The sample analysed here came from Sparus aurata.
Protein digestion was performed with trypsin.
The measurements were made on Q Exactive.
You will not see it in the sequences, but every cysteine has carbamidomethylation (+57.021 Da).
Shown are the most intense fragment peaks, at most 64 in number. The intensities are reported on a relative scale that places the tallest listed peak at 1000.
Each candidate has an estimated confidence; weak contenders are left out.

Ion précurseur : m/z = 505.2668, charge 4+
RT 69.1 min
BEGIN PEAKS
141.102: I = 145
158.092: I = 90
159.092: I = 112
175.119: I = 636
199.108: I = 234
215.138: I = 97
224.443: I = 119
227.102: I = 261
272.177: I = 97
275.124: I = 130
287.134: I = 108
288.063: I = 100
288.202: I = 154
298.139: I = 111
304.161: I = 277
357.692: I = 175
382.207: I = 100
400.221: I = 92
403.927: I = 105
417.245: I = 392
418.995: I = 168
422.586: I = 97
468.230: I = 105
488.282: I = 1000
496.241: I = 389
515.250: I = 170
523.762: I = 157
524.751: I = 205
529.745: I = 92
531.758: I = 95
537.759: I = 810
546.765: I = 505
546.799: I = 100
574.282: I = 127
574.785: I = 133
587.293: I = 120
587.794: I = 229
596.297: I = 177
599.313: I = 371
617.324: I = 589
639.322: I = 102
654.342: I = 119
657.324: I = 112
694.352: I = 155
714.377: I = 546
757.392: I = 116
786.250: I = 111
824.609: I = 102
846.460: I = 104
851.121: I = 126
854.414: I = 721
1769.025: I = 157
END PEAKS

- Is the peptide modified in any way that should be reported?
  No, nothing to report.

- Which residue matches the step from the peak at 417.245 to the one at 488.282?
  For a gap of 71.037, the match is alanine (A), with residue mass 71.037.

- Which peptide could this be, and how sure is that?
  RTFAYTNHTVLPEALER, 0.99

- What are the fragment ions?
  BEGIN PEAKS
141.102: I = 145 ?
158.092: I = 90 y1-NH3
159.092: I = 112 ?
175.119: I = 636 y1
199.108: I = 234 PE-CO internal
215.138: I = 97 ?
224.443: I = 119 ?
227.102: I = 261 PE internal
272.177: I = 97 ?
275.124: I = 130 ?
287.134: I = 108 y2-NH3
288.063: I = 100 ?
288.202: I = 154 ?
298.139: I = 111 PEA internal
304.161: I = 277 y2
357.692: I = 175 y6^2
382.207: I = 100 ?
400.221: I = 92 y3-NH3
403.927: I = 105 ?
417.245: I = 392 y3
418.995: I = 168 ?
422.586: I = 97 ?
468.230: I = 105 ?
488.282: I = 1000 y4
496.241: I = 389 b8^2
515.250: I = 170 ?
523.762: I = 157 ?
524.751: I = 205 ?
529.745: I = 92 ?
531.758: I = 95 ?
537.759: I = 810 b9-H2O^2
546.765: I = 505 b9^2
546.799: I = 100 ?
574.282: I = 127 ?
574.785: I = 133 ?
587.293: I = 120 b10-H2O^2
587.794: I = 229 ?
596.297: I = 177 b10^2
599.313: I = 371 y5-H2O
617.324: I = 589 y5
639.322: I = 102 b5
654.342: I = 119 ?
657.324: I = 112 ?
694.352: I = 155 ?
714.377: I = 546 y6
757.392: I = 116 ?
786.250: I = 111 ?
824.609: I = 102 ?
846.460: I = 104 ?
851.121: I = 126 ?
854.414: I = 721 b7
1769.025: I = 157 ?
END PEAKS

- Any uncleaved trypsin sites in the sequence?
  1, on the C-terminal side of R1.

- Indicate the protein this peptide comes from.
  Alpha-1,4 glucan phosphorylase (PYGL, A0A671WE08), residues 369 to 385.

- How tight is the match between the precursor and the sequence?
  Since the calculated m/z is 505.2668, the error works out to 0.0 ppm.